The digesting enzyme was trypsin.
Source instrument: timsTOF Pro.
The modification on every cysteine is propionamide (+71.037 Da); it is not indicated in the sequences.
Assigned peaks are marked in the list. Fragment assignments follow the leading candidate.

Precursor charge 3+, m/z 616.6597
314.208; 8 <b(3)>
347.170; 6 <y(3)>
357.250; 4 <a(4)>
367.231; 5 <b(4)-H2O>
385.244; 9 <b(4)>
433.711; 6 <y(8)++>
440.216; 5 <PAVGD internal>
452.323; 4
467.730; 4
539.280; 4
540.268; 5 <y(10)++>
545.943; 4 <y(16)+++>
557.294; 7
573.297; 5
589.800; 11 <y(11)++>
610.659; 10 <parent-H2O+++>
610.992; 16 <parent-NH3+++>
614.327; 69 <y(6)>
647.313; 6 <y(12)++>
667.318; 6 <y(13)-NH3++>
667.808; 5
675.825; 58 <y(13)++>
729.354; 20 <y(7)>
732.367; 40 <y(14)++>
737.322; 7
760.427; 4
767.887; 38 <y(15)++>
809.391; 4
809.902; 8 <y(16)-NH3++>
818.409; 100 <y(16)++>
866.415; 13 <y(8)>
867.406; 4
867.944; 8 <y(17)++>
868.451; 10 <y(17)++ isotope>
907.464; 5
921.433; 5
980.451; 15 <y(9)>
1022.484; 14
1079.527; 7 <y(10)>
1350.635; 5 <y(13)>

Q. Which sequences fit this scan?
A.
#1 LVTAIGDVVNHDPAVGDR | 99%